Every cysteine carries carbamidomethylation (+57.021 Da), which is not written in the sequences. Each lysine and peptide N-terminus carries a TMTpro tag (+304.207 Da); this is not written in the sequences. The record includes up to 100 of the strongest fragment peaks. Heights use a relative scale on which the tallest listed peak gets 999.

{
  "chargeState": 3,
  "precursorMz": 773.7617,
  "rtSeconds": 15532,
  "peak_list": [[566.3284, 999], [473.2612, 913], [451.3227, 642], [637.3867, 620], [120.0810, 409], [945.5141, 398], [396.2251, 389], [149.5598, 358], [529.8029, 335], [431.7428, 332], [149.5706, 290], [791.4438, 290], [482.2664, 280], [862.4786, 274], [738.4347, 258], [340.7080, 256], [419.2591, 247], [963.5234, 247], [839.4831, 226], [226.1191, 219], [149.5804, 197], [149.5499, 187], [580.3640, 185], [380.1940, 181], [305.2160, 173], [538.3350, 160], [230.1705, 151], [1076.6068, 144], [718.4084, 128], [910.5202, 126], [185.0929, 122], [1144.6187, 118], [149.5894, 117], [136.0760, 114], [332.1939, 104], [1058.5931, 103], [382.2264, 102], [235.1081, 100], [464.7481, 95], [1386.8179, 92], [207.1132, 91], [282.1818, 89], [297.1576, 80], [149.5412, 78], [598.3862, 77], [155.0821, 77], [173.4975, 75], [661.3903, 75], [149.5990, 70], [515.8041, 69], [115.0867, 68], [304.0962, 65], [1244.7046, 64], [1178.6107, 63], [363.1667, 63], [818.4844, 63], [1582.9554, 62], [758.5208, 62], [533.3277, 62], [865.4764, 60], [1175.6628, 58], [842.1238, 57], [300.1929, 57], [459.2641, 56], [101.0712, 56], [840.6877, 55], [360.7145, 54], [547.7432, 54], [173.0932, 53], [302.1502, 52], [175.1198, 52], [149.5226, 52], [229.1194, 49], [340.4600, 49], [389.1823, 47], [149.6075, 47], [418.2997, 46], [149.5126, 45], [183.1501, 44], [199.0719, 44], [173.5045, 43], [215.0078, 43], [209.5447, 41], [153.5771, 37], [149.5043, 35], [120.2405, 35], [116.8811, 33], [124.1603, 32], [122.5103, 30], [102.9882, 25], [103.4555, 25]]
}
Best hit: NFPQATLVSFATTGEK
Conf.: 0.90
PTMs: only the fixed ones; Formula: C93[13C]14H169N21[15N]4O31; Calculated monoisotopic mass: 2318.2767 Da; Explained intensity: 49%; Bonds covered: 13 of 15; Organism: Mus musculus; Order taken from the database: P3-Q4, S9-F10
Peak annotations: 101.0712 Q immonium; 120.0810 F immonium; 155.0821 int(AT-H2O); 173.0932 int(AT); 207.1132 int(SF-CO); 226.1191 int(PQ); 235.1081 int(SF); 282.1818 int(LVS-H2O); 297.1576 int(PQA); 300.1929 int(LVS); 305.2160 tag ion; 360.7145 y4-H2O++; 419.2591 b1+; 451.3227 y1+; 538.3350 a2+; 566.3284 b2+; 580.3640 y2+; 637.3867 y3+; 738.4347 y4+; 791.4438 b4+; 839.4831 y5+; 862.4786 b5+; 910.5202 y6+; 945.5141 b6-H2O+; 963.5234 b6+; 1058.5931 b7-H2O+; 1076.6068 b7+; 1144.6187 y8+; 1244.7046 b9-H2O+

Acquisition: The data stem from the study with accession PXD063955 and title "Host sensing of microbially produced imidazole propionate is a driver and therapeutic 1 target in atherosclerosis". Organism: Mus musculus. Digestion protease: trypsin. Setup: Orbitrap Fusion, HCD.